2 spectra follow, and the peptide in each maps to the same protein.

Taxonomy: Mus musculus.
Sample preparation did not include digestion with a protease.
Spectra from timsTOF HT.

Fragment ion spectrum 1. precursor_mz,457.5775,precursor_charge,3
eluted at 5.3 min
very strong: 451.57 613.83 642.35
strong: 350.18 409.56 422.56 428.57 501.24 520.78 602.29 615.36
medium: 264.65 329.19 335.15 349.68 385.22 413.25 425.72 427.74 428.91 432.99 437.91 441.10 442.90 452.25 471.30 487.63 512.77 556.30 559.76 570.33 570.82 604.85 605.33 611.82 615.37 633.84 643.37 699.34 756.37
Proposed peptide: SGSVRKGPTGDRGP
Confidence: 0.99
Annotation:
329.19 → y3
350.18 → y7 2+
385.22 → b8 2+
409.56 → y12 3+
428.57 → y13 3+
451.57 → prec-H2O 3+
501.24 → y5
520.78 → y10 2+
602.29 → y6
613.83 → y12 2+
615.36 → b6
633.84 → y13-NH3 2+
642.35 → y13 2+
699.34 → y7
756.37 → y8

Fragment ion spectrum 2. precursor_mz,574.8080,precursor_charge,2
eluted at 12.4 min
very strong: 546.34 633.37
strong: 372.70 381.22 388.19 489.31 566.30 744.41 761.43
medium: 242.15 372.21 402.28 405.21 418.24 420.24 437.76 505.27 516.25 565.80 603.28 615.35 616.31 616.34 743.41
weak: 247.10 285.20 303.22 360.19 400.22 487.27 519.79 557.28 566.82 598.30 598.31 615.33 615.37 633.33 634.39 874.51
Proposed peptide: [-17.0265]-QYLQSGSVRK
Confidence: 0.99
Annotation:
247.10 → a2
285.20 → y2-H2O
303.22 → y2
360.19 → a3
372.21 → y7-H2O 2+
372.70 → y7-NH3 2+
381.22 → y7 2+
388.19 → b3
402.28 → y3
405.21 → internal YLQ
437.76 → y8 2+
489.31 → y4
516.25 → b4
546.34 → y5
565.80 → prec-H2O 2+
566.30 → prec-NH3 2+
603.28 → b5
615.35 → y6-H2O
616.34 → y6-NH3
633.37 → y6
743.41 → y7-H2O
744.41 → y7-NH3
761.43 → y7
874.51 → y8

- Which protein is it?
  Collagen alpha-2(I) chain (Col1a2, Q01149).

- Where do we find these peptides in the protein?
  QYLQSGSVRK (23-32), SGSVRKGPTGDRGP (27-40).

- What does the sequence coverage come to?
  Out of 1372 residues, 18; that is 1%.